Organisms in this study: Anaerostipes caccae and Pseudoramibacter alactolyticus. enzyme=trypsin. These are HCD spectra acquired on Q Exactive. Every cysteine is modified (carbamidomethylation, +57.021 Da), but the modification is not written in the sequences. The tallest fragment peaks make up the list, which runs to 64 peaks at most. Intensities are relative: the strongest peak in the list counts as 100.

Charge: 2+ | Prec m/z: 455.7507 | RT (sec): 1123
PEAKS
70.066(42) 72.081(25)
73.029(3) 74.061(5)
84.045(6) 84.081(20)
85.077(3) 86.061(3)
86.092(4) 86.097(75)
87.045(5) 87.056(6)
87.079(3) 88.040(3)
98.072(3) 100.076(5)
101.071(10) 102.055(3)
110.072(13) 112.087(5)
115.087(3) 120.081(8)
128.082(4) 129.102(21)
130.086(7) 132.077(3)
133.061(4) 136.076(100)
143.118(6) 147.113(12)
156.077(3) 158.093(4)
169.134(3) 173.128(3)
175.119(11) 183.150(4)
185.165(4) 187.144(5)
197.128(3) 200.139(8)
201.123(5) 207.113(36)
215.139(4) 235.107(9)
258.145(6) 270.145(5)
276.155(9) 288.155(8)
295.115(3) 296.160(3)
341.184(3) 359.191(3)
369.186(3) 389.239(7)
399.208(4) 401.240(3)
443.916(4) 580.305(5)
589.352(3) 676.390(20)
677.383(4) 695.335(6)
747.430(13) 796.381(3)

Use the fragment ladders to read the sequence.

The precursor is at m/z 455.7507, its charge is 2+, and its neutral mass is 909.487 Da.

Reading the y ions from the C-terminus, with water plus a proton (19.018) as the start:
y1 147.113: +128.095 = K
y2 276.155: +129.042 = E
y3 389.239: +113.084 = L/I
y5 589.352: +200.113 = perhaps L/I + S, or T + V (order unknown)
y6 676.390: +87.038 = S
y7 747.430: +71.040 = A
MH+ minus the last y ion: 163.06 = Y

Sequence with mass gaps: YAS<200.113>LEK. L stands for leucine or isoleucine, which have the same mass.

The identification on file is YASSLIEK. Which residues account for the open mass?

200.113: SL, 200.116 by calculation
Peptide mass: 909.481 Da (calculated).

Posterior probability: 99%
Explained peaks:
84.045 E-H2O immonium
84.081 K-NH3 immonium
86.097 L/I immonium
102.055 E immonium
129.102 y1-H2O
130.086 y1-NH3
136.076 Y immonium
147.113 y1
173.128 int(SL-CO)
201.123 int(SL)
207.113 a2
235.107 b2
258.145 y2-H2O
270.145 int(SSL-H2O)
276.155 y2
288.155 int(SSL)
359.191 int(ASSL)
389.239 y3
401.240 int(SSLI)
589.352 y5
676.390 y6
747.430 y7